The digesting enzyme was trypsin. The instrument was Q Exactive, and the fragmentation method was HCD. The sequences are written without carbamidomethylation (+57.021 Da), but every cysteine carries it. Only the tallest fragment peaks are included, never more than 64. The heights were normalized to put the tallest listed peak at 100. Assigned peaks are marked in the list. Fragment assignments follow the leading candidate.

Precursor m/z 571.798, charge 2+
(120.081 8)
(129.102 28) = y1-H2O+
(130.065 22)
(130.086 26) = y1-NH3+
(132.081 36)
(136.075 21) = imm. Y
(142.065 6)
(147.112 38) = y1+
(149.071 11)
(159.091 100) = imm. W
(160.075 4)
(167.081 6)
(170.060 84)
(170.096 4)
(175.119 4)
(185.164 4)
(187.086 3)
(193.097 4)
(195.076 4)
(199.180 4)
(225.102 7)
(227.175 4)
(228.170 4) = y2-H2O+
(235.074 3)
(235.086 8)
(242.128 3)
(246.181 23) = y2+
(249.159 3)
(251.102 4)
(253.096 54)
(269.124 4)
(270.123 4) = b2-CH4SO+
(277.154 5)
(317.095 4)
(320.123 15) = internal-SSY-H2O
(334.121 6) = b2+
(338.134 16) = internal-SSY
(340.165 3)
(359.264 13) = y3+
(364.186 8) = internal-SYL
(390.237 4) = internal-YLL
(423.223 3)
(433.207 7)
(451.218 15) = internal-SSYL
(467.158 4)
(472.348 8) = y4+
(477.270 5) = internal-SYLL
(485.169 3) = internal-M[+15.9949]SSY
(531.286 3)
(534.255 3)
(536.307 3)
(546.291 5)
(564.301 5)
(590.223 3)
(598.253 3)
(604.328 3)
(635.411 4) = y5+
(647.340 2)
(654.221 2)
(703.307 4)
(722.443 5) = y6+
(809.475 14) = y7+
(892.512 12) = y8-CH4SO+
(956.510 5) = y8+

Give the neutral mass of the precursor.
1141.581 Da [(m/z − 1.00728) × 2].

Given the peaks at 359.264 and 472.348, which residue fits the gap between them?
Difference 113.084, in line with leucine or isoleucine (L/I) (residue mass 113.084).

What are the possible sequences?
WM[+15.9949]SSYLLVK (0.99)

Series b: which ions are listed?
b2.

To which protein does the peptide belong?
Rhamnogalacturonan lyase domain-containing protein (kustd1713, Q1PZE4, Kuenenia stuttgartiensis), residues 187 to 195; number of other genes with the same peptide: 1.

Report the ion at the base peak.
You are looking at imm. W at m/z 159.091, which corresponds to the immonium ion of tryptophan.